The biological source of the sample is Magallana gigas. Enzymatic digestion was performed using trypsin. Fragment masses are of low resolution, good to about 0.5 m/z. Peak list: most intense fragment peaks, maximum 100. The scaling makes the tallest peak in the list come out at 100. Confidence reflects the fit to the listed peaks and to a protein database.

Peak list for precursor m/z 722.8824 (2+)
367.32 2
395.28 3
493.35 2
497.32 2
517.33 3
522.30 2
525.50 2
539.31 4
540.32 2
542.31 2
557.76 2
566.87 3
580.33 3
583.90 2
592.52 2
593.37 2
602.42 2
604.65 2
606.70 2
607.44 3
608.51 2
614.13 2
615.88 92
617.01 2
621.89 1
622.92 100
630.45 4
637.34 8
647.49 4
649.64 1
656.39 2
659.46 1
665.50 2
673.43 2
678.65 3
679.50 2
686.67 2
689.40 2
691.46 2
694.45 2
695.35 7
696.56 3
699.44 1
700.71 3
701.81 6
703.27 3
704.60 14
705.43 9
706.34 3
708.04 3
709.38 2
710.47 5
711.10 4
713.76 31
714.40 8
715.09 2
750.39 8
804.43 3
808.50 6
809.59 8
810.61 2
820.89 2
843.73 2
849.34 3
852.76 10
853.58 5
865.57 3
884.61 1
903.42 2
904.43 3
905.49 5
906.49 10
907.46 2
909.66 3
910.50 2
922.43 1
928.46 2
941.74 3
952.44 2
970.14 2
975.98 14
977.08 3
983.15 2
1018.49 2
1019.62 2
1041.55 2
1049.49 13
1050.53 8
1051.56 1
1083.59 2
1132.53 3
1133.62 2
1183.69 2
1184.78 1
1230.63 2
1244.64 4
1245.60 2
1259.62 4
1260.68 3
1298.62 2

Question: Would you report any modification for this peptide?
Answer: No modification to report.

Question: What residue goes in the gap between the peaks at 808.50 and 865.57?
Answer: The spacing of 57.07 matches glycine (G), whose residue mass is 57.02.

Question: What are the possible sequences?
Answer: DVPNIGVIGSGGGFR
P(correct): 99%

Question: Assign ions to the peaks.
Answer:
493.35 y5
580.33 y6 +S
637.34 y7 +G
750.39 y8 +I
906.49 y10 +GV
1019.62 y11 +I
615.88 y13²⁺ +PN
539.31 b5
695.35 b7 +GV
808.50 b8 +I
865.57 b9 +G
952.44 b10 +S
522.30 b5-NH3
1049.49 b12-NH3
713.76 precursor-H2O²⁺
540.32 b5 M+1
907.46 y10 M+1
1050.53 b12-NH3 M+1

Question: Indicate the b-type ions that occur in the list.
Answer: b5, b7, b8, b9 and b10.

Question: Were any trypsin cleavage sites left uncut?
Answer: There are none.